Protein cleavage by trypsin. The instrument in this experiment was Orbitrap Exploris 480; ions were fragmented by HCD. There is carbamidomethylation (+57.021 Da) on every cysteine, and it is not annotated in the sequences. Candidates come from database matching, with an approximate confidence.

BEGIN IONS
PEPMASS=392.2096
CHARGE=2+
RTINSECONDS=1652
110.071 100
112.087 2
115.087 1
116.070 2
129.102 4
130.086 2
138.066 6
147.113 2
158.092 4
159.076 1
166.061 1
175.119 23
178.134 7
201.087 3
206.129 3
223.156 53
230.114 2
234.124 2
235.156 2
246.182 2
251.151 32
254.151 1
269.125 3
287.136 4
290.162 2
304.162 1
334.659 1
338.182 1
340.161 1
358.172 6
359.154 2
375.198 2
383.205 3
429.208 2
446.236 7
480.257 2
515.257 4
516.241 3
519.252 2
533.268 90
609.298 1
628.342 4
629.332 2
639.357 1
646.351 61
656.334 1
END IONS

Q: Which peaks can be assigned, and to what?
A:
175.119 → y1 +R
304.162 → y2 +E
375.198 → y3 +A
446.236 → y4 +A
533.268 → y5 +S
646.351 → y6 +L
251.151 → b2 +HL
338.182 → b3 +S
480.257 → b5 +AA
609.298 → b6 +E
158.092 → y1-17
287.136 → y2-17
358.172 → y3-17
429.208 → y4-17
515.257 → y5-18
516.241 → y5-17
628.342 → y6-18
223.156 → a2
383.205 → prec-18(2+)
159.076 → internal SA
201.087 → internal AE
230.114 → internal SAA
359.154 → internal SAAE
110.071 → H immonium
112.087 → R-17 immonium

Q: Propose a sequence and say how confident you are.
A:
1. HLSAAER (confident)